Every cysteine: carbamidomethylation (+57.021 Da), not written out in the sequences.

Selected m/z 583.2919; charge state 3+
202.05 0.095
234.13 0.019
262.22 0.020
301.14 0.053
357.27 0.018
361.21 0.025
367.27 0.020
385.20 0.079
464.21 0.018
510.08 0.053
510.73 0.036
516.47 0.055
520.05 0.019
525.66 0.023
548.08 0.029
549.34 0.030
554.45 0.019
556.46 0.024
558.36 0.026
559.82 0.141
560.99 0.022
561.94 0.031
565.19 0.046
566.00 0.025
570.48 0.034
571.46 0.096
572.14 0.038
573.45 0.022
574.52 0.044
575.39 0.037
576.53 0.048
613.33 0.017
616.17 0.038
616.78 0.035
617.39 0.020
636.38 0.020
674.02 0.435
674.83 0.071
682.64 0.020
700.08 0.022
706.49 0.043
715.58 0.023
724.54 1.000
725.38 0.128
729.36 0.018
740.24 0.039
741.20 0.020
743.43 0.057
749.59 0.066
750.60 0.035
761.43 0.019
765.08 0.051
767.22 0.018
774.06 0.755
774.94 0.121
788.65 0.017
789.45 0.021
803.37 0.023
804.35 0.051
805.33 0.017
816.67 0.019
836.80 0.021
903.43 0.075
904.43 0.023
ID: SNVTDLVSQMDPTGKR - 0.99
Molecular formula: C71H122N22O27S
Mass error: -1.8 ppm
Explained intensity: 56%
Bond coverage: 6 of 15
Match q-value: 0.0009
Observed mass: 1746.854 Da
Order taken from the database: S1-N2, D5-L6, V7-Q9, M10-D11, P12-R16
Peak labels: 202.05 b2; 301.14 b3; 558.36 y5; 559.82 y10²⁺; 674.02 y12²⁺; 724.54 y13²⁺; 774.06 y14²⁺; 804.35 y7; 805.33 y7+i

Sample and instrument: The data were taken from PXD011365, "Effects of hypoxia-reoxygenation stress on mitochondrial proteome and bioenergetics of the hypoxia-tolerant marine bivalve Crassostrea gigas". In terms of species, the sample is from Magallana gigas. Recorded for this sample: material: gill mitochondria; extract: phosphoprotein-enriched mitochondrial proteins. Proteolysis was carried out with trypsin. Fragments were measured at unit resolution, so match them within 0.5 m/z.